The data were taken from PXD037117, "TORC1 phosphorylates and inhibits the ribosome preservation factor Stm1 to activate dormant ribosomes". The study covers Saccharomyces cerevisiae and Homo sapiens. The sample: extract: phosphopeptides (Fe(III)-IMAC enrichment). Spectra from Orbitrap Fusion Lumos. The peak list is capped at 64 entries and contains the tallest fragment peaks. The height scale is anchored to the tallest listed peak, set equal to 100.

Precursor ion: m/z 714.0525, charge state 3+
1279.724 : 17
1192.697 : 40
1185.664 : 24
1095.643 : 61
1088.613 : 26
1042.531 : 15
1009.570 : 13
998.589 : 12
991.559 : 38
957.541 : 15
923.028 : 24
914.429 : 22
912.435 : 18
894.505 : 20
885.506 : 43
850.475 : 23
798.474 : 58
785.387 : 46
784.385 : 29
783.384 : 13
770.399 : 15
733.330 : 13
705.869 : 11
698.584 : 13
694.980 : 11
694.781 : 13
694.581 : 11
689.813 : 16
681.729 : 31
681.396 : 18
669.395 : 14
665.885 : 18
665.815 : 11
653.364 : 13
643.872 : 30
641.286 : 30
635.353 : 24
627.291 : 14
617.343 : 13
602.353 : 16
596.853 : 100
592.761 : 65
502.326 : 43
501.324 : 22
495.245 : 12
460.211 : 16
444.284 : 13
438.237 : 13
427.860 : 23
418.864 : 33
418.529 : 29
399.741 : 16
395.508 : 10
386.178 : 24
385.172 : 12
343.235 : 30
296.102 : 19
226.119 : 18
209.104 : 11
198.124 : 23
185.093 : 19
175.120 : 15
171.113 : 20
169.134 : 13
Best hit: KS(+79.97)PSGPVKSPPLSPVGTTPVK
Estimated confidence: probable
Not ruled out: -
Calculated mass: 2139.1341 Da | Mass error: +0.7 ppm | Matched intensity: 41% | Measured neutral mass: 2139.136 Da | Residues the ladder does not order: K1-S2, P3-V7, P14-V15, G16-T17, P19-K21
Peaks accounted for:
1279.724 : 17 (y13)
1192.697 : 40 (y12)
1185.664 : 24 (?)
1095.643 : 61 (y11)
1088.613 : 26 (?)
1042.531 : 15 (?)
1009.570 : 13 (?)
998.589 : 12 (y10)
991.559 : 38 (?)
957.541 : 15 (y20-H3PO4^2)
923.028 : 24 (y19^2)
914.429 : 22 (?)
912.435 : 18 (?)
894.505 : 20 (?)
885.506 : 43 (y9)
850.475 : 23 (b9-H3PO4)
798.474 : 58 (y8)
785.387 : 46 (?)
784.385 : 29 (?)
783.384 : 13 (?)
770.399 : 15 (?)
733.330 : 13 (b7)
705.869 : 11 (?)
698.584 : 13 (?)
694.980 : 11 (?)
694.781 : 13 (?)
694.581 : 11 (?)
689.813 : 16 (?)
681.729 : 31 (p-H3PO4^3 M+1)
681.396 : 18 (p-H3PO4^3)
669.395 : 14 (?)
665.885 : 18 (?)
665.815 : 11 (?)
653.364 : 13 (?)
643.872 : 30 (?)
641.286 : 30 (?)
635.353 : 24 (b7-H3PO4)
627.291 : 14 (?)
617.343 : 13 (?)
602.353 : 16 (y6)
596.853 : 100 (y12^2)
592.761 : 65 (?)
502.326 : 43 (?)
501.324 : 22 (?)
495.245 : 12 (?)
460.211 : 16 (?)
444.284 : 13 (y4)
438.237 : 13 (internal PSGPV)
427.860 : 23 (?)
418.864 : 33 (?)
418.529 : 29 (?)
399.741 : 16 (y8^2)
395.508 : 10 (?)
386.178 : 24 (?)
385.172 : 12 (?)
343.235 : 30 (y3)
296.102 : 19 (b2)
226.119 : 18 (?)
209.104 : 11 (?)
198.124 : 23 (b2-H3PO4)
185.093 : 19 (?)
175.120 : 15 (?)
171.113 : 20 (?)
169.134 : 13 (?)